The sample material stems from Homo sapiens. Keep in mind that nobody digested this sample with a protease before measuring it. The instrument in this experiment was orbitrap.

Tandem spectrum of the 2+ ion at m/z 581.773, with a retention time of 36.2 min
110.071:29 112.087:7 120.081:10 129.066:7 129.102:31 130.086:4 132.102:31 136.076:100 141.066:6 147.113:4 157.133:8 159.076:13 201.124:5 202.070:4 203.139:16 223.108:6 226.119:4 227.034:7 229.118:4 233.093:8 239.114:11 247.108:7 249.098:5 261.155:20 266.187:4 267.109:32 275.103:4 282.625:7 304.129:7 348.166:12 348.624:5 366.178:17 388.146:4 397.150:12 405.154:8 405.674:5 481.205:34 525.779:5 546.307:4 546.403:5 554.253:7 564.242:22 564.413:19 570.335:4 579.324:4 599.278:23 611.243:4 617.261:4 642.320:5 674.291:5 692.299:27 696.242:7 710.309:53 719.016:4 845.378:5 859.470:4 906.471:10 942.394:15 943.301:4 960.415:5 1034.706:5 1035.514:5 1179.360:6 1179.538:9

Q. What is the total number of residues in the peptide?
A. 10 residues.

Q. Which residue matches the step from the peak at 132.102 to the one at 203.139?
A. Observed 71.037, residue mass 71.037, matched to alanine (A).

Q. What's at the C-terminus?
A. Leucine or isoleucine, L/I.

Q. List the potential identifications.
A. HEVDTQYSAL
ID confidence: confident

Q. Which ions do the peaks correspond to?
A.
* 132.102 = y1
* 203.139 = y2
* 267.109 = b2
* 366.178 = b3
* 481.205 = b4
* 710.309 = b6
* 960.415 = b8
* 249.098 = b2-18
* 348.166 = b3-18
* 564.242 = b5-18
* 282.625 = b5-18(2+)
* 692.299 = b6-18
* 942.394 = b8-18
* 239.114 = a2
* 141.066 = internal SA-18
* 159.076 = internal SA
* 201.124 = internal EV-28
* 229.118 = internal EV
* 110.071 = imm(H)
* 136.076 = imm(Y)